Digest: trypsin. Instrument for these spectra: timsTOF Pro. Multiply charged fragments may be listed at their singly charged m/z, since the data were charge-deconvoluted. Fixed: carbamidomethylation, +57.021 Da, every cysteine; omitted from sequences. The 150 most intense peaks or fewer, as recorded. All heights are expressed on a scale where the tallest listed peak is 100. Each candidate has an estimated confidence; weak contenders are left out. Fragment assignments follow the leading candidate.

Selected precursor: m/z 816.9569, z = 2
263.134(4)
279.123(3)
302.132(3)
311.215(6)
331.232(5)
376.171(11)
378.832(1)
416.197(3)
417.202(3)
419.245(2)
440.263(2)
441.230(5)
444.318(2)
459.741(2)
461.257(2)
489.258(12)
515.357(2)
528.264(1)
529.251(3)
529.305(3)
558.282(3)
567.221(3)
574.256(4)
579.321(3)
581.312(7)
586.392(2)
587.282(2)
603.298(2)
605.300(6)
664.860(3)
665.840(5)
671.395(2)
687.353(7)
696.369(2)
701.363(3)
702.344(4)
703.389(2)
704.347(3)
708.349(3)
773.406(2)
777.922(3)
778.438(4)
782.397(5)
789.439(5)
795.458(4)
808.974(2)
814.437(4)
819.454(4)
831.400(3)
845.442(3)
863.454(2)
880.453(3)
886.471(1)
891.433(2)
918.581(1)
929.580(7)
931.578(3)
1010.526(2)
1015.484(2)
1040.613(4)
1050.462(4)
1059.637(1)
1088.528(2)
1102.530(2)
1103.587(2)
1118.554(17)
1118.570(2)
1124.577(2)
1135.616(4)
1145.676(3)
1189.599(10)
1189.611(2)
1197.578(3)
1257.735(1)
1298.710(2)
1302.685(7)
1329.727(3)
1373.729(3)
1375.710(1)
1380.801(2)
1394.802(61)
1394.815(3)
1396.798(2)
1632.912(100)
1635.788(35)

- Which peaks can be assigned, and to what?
  * 331.232 = y3 +ALK
* 444.318 = y4 +L
* 515.357 = y5 +A
* 586.392 = y6 +A
* 929.580 = y9 +ITE
* 1257.735 = y12 +LSQ
* 1394.802 = y13 +H
* 376.171 = b3 +THH
* 489.258 = b4 +L
* 704.347 = b6 +SQ
* 459.741 = b8^2 +IT
* 1118.554 = b10 +EA
* 1189.599 = b11 +A
* 1302.685 = b12 +L
* 1373.729 = b13 +A
* 687.353 = b13^2
* 1040.613 = y10-17
* 558.282 = b5-18
* 1632.912 = precursor

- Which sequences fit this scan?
  THHLSQITEAALALK
Assignment confidence: 99%

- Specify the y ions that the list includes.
  y3, y4, y5, y6, y9, y12 and y13.